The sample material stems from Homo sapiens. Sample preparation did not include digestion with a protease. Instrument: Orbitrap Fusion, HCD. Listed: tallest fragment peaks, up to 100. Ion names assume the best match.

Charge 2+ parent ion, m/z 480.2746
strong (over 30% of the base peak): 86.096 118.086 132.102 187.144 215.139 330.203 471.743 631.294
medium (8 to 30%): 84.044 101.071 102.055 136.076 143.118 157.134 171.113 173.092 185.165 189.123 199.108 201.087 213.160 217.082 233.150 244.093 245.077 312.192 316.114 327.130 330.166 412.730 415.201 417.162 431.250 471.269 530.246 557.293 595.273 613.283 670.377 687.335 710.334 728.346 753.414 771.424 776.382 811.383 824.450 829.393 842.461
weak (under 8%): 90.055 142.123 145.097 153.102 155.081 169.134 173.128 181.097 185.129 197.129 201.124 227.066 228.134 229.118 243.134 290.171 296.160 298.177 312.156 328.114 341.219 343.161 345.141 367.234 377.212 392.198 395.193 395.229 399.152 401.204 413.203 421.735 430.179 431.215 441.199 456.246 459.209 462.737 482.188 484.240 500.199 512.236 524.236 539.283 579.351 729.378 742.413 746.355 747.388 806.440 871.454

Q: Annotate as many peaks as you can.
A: 118.09: y1 +V; 189.12: y2 +A; 290.17: y3 +T; 747.39: y7; 213.16: b2 +IV; 341.22: b3 +Q; 456.25: b4 +D; 557.29: b5 +T; 670.38: b6 +L; 771.42: b7 +T; 842.46: b8 +A; 171.11: y2-18; 729.38: y7-18; 539.28: b5-18; 753.41: b7-18; 824.45: b8-18; 185.17: a2; 471.27: precursor-18^2+; 327.13: int. QDT-18; 343.16: int. VQD; 345.14: int. QDT; 431.22: int. DTLT; 84.04: immonium Q-17; 86.10: immonium L/I; 101.07: immonium Q

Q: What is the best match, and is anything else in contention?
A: IVQDTLTAV
Confidence: 0.99
Competing matches: none in contention
Probable second peptide in the scan: TLDEATPTL (2+, m/z 480.75): 132.10: y1; 215.14: b2; 233.15: y2; 330.17: b3; 330.20: y3; 431.25: y4; 459.21: b4; 530.25: b5; 631.29: b6; 728.35: b7; 746.36: y7; 829.39: b8